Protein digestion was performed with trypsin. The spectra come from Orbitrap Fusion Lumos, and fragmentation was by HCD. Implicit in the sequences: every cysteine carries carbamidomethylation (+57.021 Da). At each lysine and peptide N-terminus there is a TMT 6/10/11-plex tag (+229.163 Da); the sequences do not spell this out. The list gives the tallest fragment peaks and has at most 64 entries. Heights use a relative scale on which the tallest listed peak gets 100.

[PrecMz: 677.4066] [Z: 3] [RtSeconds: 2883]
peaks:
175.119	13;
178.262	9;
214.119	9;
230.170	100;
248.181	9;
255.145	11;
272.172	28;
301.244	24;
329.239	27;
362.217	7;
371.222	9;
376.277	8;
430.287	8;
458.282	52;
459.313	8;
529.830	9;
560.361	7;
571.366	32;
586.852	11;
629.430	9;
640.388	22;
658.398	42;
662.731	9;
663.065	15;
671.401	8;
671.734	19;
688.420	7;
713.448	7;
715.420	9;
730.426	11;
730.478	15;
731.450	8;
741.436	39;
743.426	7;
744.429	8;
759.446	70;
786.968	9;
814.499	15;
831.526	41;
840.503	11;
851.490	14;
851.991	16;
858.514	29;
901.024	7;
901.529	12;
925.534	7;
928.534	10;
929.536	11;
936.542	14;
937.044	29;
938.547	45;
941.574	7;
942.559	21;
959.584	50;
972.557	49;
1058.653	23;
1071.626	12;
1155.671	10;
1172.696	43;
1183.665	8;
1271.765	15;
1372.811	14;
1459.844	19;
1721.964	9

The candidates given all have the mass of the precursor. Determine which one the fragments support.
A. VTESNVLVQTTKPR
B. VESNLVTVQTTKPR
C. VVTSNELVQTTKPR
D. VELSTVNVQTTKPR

Select D (VELSTVNVQTTKPR). A count of matched b and y ions gives 14 for A, 15 for B, 14 for C and 24 for D.

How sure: confident
Peak labels: 175.119 is y1 | 272.172 is y2 | 629.430 is y3 | 730.478 is y4 | 831.526 is y5 | 959.584 is y6 | 1058.653 is y7 | 529.830 is y7(2+) | 1172.696 is y8 | 586.852 is y8(2+) | 1271.765 is y9 | 1372.811 is y10 | 1459.844 is y11 | 730.426 is y11(2+) | 786.968 is y12(2+) | 851.490 is y13(2+) | 329.239 is b1 | 458.282 is b2 | 571.366 is b3 | 658.398 is b4 | 759.446 is b5 | 858.514 is b6 | 972.557 is b7 | 1071.626 is b8 | 255.145 is y2-17 | 713.448 is y4-17 | 814.499 is y5-17 | 941.574 is y6-18 | 942.559 is y6-17 | 1155.671 is y8-17 | 640.388 is b4-18 | 741.436 is b5-18 | 840.503 is b6-18 | 301.244 is a1 | 430.287 is a2 | 731.450 is a5 | 671.401 is precursor-18(3+) | 671.734 is precursor-17(3+) | 214.119 is internal VN | 459.313 is internal TK | 560.361 is internal TTK | 688.420 is internal QTTK | 230.170 is cleaved tag | 851.991 is y13(2+) 13C